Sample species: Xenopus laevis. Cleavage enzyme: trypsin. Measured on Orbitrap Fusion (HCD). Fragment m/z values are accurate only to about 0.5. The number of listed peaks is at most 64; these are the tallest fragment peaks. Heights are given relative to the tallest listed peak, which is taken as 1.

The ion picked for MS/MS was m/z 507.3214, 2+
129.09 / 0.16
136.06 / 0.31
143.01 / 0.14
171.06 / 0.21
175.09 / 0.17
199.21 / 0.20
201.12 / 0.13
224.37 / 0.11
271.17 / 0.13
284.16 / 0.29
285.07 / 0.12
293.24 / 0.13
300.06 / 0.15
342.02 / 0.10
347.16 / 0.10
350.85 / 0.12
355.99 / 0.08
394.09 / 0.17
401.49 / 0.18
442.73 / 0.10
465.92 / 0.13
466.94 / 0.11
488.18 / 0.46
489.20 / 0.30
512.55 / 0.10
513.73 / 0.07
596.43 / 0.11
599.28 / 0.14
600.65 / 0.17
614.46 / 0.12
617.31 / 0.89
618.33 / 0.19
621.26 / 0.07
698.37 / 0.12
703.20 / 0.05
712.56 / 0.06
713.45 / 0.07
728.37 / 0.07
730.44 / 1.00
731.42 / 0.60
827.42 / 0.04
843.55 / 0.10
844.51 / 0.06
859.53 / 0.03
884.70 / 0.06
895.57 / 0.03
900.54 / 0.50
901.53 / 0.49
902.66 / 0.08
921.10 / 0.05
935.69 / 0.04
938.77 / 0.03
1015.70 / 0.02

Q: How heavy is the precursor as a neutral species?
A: Taking the proton mass 1.00728 off the m/z and then multiplying by 2 gives 1012.628 Da.

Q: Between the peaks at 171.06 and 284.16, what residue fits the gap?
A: For a gap of 113.10, the match is leucine or isoleucine (L/I), with residue mass 113.08.

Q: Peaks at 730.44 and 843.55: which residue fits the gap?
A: A difference of 113.11 is observed; it matches leucine or isoleucine (L/I), residue mass 113.08.

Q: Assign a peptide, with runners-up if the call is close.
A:
- LGLLESLLR | 99%

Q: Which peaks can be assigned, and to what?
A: {"a2": 143.01, "b2": 171.06, "y1": 175.09, "y2-NH3": 271.17, "b3": 284.16, "y4": 488.18, "y5-H2O": 599.28, "y5": 617.31, "y5 isotope": 618.33, "a7": 698.37, "y6-NH3": 713.45, "y6": 730.44, "y6 isotope": 731.42, "y7": 843.55, "y7 isotope": 844.51, "y8": 900.54}

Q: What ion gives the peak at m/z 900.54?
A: Ion: y8. m/z: 900.54. Corresponds to the last 8 residues (GLLESLLR), charge 1+.

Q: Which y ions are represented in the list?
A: y1, y4, y5, y6, y7 and y8.

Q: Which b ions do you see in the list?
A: b2 and b3.

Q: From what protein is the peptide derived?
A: THO complex subunit 2 (thoc2.S, A0A1L8F2J0), residues 343 to 351 (other genes whose proteins hold it: 2).